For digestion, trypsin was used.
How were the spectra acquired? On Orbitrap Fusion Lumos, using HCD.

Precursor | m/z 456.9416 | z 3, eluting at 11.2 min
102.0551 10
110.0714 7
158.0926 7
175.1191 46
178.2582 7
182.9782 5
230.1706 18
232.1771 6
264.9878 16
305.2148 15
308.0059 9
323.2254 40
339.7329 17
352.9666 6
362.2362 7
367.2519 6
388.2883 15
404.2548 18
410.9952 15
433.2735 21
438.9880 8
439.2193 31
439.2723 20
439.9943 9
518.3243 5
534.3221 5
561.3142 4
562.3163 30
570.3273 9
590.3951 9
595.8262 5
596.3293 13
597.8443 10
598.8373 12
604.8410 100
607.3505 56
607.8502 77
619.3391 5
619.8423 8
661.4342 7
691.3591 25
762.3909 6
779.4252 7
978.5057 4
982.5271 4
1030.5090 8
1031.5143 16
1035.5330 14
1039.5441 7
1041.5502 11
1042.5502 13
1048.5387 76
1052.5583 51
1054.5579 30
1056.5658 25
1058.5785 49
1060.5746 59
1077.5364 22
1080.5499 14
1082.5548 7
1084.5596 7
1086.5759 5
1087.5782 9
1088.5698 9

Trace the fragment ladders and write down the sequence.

Precursor neutral mass is 1367.803 Da (m/z 456.9416, charge state 3+).

Reading the b ions from the N-terminus, with a proton (1.007) as the start:
b1 362.2362: +361.2289 = G with the terminal +304.21
b2 433.2735: +71.0373 = A
b3 562.3163: +129.0428 = E
b4 691.3591: +129.0428 = E
b5 762.3909: +71.0318 = A
Subtracting water and the last b ion from MH+: 588.41 = perhaps K(+304.21) + R (order unknown)

So far the sequence reads (+304.21)-GAEEA(588.41 Da), with masses in place of the unread parts.

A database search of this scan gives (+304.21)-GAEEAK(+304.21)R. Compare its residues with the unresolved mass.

588.41: K(+304.21)R, 588.403 by calculation
Total: 1367.802 Da calculated, 1367.803 Da from the precursor.

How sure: very high
Peak identities: E immonium at 102.0551 | y1-NH3 at 158.0926 | y1 at 175.1191 | whole tag at 305.2148 | y3^2 at 339.7329 | b1 at 362.2362 | y4^2 at 404.2548 | b2 at 433.2735 | a3 at 534.3221 | b3 at 562.3163 | y2-NH3 at 590.3951 | y3-NH3 at 661.4342 | b4 at 691.3591 | b5 at 762.3909